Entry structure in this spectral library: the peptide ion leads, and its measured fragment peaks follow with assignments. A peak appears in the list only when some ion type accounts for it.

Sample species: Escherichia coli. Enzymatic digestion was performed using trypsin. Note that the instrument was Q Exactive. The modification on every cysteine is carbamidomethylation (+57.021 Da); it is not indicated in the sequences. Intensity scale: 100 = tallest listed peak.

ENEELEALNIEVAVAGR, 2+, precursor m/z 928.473
[175.120]=28 (y1)
[232.140]=20 (y2)
[303.177]=45 (y3)
[355.124]=23 (b3-H2O)
[373.135]=25 (b3)
[484.169]=67 (b4-H2O)
[701.389]=38 (y7)
[1041.600]=38 (y10)
[1112.650]=88 (y11)
[1241.686]=100 (y12)
Certainty: firm

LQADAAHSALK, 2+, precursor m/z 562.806
[84.045]=3 (imm(Q-NH3))
[84.081]=9 (imm(K-NH3))
[86.097]=100 (imm(L/I))
[88.040]=1 (imm(D))
[101.071]=5 (imm(Q))
[110.072]=12 (imm(H))
[129.102]=12 (y1-H2O)
[130.086]=8 (y1-NH3)
[147.113]=11 (y1)
[209.103]=1 (internal AH)
[214.155]=3 (a2)
[225.123]=12 (b2-NH3)
[242.150]=27 (b2)
[260.197]=1 (y2)
[313.186]=3 (b3)
[418.265]=4 (y4)
[555.324]=5 (y5)
[626.359]=3 (y6)
[697.401]=5 (y7)
[794.422]=1 (y8-H2O)
[812.429]=5 (y8)
[847.402]=1 (b9-H2O)
[848.391]=1 (b9-NH3)
[883.461]=25 (y9)
Certainty: firm

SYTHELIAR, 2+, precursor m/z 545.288
[84.045]=6 (imm(E-H2O))
[86.097]=28 (imm(L/I))
[102.055]=3 (imm(E))
[110.071]=64 (imm(H))
[112.087]=4 (imm(R-NH3))
[136.075]=17 (imm(Y))
[158.092]=7 (y1-NH3)
[175.119]=30 (y1)
[211.119]=8 (internal TH-CO)
[221.103]=5 (internal TH-H2O)
[223.107]=100 (a2)
[229.129]=5 (y2-NH3)
[239.113]=24 (internal TH)
[246.156]=12 (y2)
[251.102]=30 (b2)
[267.109]=9 (internal HE)
[334.139]=3 (b3-H2O)
[352.151]=3 (b3)
[359.240]=10 (y3)
[368.155]=6 (internal THE)
[369.716]=11 (y6 2+)
[420.240]=7 (y7 2+)
[461.213]=5 (a4)
[471.199]=3 (b4-H2O)
[472.324]=32 (y4)
[481.242]=3 (internal THEL)
[489.206]=4 (b4)
[583.355]=3 (y5-H2O)
[601.366]=55 (y5)
[618.251]=6 (b5)
[738.425]=34 (y6)
[839.478]=30 (y7)
Certainty: firm

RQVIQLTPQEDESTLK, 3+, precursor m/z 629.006
[130.086]=13 (y1-NH3)
[147.113]=21 (y1)
[197.129]=7 (internal LT-H2O)
[198.123]=10 (internal PQ-CO)
[200.139]=23 (internal QV-CO)
[215.139]=14 (internal LT)
[226.118]=39 (internal PQ)
[228.134]=10 (internal QV)
[242.149]=25 (internal IQ)
[245.076]=5 (internal ED)
[260.196]=9 (y2)
[341.218]=10 (internal QVI)
[355.161]=14 (internal PQE)
[384.234]=28 (b3)
[420.257]=8 (b7 2+)
[448.275]=11 (y4)
[469.325]=8 (a4)
[470.188]=16 (internal PQED)
[497.320]=58 (b4)
[523.752]=14 (y9 2+)
[577.319]=11 (y5)
[597.384]=10 (a5)
[599.231]=10 (internal PQEDE)
[625.378]=86 (b5)
[692.347]=14 (y6)
[710.467]=27 (a6)
[738.461]=55 (b6)
[811.513]=22 (a7)
[839.509]=40 (b7)
[949.444]=15 (y8)
[1028.487]=6 (y9-H2O)
[1046.499]=100 (y9)
[1147.545]=6 (y10)
Certainty: firm

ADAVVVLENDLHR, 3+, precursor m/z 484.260
[159.076]=23 (a2)
[171.149]=100 (internal VV-CO)
[175.118]=43 (y1)
[187.071]=70 (b2)
[199.145]=68 (internal VV)
[258.106]=31 (b3)
[286.140]=21 (internal DAV)
[385.205]=13 (internal DAVV)
[654.330]=18 (y5)
[783.373]=51 (y6)
[896.451]=49 (y7)
[995.521]=16 (y8)
Certainty: firm